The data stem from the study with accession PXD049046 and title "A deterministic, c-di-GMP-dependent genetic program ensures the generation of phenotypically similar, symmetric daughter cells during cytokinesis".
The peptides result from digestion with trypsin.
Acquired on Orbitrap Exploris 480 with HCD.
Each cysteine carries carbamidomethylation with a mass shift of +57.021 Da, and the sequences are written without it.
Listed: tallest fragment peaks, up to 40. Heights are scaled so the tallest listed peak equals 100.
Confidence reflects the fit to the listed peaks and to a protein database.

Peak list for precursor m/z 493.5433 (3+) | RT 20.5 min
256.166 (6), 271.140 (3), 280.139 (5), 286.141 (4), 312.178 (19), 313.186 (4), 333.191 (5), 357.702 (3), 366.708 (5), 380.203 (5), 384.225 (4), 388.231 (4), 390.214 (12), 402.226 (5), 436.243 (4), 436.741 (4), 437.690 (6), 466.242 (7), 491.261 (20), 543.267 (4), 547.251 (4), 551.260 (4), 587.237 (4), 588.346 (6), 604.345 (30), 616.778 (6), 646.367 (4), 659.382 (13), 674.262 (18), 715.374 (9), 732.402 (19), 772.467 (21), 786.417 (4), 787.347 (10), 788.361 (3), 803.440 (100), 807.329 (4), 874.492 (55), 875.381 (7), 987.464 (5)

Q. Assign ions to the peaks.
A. {"y2": 312.178, "y7²⁺": 437.690, "y9²⁺": 551.260, "y4": 587.237, "y10²⁺": 616.778, "y5": 674.262, "y6": 787.347, "b8-NH3": 875.381, "y8": 987.464}

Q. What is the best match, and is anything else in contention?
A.
1. DMMNLSLSCDHR	99%
Looks chimeric with: LAAQLTGWK, 2+, precursor 494.28. Ions: b3 256.166, y2 333.191, b4 384.225, y3 390.214, y4 491.261, y5 604.345, y6 732.402, y7 803.440